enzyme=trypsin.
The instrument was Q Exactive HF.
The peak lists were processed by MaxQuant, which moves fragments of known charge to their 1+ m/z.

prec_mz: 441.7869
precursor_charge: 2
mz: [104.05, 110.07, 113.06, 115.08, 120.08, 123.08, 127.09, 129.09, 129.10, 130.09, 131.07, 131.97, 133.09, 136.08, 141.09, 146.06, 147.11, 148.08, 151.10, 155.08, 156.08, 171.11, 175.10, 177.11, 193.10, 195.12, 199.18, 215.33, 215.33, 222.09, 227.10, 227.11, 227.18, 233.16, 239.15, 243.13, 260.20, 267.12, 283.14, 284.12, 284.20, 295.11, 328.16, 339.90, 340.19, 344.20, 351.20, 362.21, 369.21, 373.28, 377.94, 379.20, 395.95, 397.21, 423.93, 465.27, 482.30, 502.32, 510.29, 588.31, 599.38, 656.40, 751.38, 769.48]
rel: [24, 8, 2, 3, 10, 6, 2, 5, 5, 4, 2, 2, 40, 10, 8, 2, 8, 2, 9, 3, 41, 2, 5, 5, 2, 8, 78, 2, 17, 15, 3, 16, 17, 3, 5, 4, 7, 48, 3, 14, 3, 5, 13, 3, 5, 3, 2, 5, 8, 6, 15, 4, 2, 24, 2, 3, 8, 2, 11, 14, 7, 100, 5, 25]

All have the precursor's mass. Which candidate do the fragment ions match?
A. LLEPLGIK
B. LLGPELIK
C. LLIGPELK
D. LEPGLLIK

B
Matched ions (b and y): 5 for A, 10 for B, 5 for C and 8 for D.

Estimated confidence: 0.99
Marked peaks: 129.10 (y1-H2O) | 130.09 (y1-NH3) | 147.11 (y1) | 199.18 (a2) | 227.18 (b2) | 260.20 (y2) | 284.12 (GPE internal) | 284.20 (b3) | 340.19 (PEL internal) | 373.28 (y3) | 397.21 (LGPE internal) | 482.30 (a5) | 502.32 (y4) | 510.29 (b5) | 599.38 (y5) | 656.40 (y6) | 769.48 (y7)